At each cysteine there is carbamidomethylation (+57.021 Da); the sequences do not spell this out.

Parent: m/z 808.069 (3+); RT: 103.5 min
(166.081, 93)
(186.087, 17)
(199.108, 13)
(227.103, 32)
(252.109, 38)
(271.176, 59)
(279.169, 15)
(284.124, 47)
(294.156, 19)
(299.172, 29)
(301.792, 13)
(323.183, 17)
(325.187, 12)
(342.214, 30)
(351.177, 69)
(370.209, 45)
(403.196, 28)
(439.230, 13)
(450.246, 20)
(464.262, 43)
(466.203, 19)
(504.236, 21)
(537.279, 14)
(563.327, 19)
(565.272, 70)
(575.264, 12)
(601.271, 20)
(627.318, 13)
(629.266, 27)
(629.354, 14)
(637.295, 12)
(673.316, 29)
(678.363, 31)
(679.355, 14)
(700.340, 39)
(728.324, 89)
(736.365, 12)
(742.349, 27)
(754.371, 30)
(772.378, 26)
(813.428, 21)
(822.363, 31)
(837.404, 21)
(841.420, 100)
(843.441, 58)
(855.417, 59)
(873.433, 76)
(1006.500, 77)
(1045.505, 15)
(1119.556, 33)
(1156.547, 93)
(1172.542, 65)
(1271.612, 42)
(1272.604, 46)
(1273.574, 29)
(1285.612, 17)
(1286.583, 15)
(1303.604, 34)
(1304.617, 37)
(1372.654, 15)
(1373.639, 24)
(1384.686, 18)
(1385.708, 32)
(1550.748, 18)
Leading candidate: AGGLASTDVTPEGFLYDVGGHVIF
Estimated probability: 0.90
Modifications: none
Explained intensity: 42%
Bonds covered: 11 of 23
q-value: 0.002
Protein: Amine oxidase domain-containing protein (SMACR_02507, A0A8S8ZV60)
Protein positions: 41-64
Organism: Sordaria macrospora
Precursor neutral mass: 2421.185 Da
Termini: one end was not made by the enzyme
Order taken from the database: A1-G3, S6-D8, P11-G13, D17-V22, I23-F24
Interpreted peaks: 279.169 -> y2, 843.441 -> y8, 1006.500 -> y9, 186.087 -> b3, 299.172 -> b4, 370.209 -> b5, 673.316 -> b8, 772.378 -> b9, 873.433 -> b10, 1156.547 -> b13, 1303.604 -> b14, 439.230 -> b6-H2O, 754.371 -> b9-H2O, 855.417 -> b10-H2O, 1285.612 -> b14-H2O, 271.176 -> a4, 342.214 -> a5, 252.109 -> GGH internal, 284.124 -> PEG internal, 294.156 -> GHV internal, 351.177 -> VGGH internal, 1304.617 -> b14 iso1

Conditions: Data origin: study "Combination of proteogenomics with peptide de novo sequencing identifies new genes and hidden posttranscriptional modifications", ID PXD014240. Organism of origin: Sordaria macrospora. Conditions of this sample: strain: R19027 (wild type); genotype: wild type; genome: PRJNA391581; material: mycelium; time: 7 days; medium: BMM liquid medium; method: trypsin digestion, pH 8. The proteins were cleaved with trypsin.